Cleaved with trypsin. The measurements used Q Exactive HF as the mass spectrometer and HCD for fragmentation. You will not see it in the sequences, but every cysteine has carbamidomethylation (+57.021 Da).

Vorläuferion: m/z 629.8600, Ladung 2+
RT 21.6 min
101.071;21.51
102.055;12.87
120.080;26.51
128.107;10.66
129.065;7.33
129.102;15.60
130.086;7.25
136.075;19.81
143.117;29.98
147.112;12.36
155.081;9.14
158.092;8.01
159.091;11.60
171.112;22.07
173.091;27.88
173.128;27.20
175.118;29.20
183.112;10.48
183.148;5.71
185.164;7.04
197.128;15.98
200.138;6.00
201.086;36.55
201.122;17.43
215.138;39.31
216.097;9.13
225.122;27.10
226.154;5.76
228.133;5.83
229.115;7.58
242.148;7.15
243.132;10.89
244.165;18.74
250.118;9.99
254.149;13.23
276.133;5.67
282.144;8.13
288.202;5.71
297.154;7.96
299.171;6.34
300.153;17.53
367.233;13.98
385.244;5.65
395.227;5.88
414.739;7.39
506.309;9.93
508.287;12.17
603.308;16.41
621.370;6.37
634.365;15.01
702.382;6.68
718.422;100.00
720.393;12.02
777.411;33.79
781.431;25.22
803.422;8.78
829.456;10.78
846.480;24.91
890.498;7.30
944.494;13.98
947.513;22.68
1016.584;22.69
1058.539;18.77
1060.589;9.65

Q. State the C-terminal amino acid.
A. Arginine (R).

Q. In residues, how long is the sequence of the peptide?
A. Residues: 11.

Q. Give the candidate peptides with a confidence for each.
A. ELGLQPLGYLR
Match confidence: secure

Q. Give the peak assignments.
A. imm(Q) (101.071); a1 (102.055); imm(Y) (136.075); y1-NH3 (158.092); y1 (175.118); a2 (215.138); b2-H2O (225.122); b2 (243.132); b3-H2O (282.144); y2 (288.202); GLQ internal (299.171); b3 (300.153); b4-H2O (395.227); y4 (508.287); y5 (621.370); y6 (718.422); y7-NH3 (829.456); y7 (846.480); y9 (1016.584)

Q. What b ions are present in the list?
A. b2 and b3.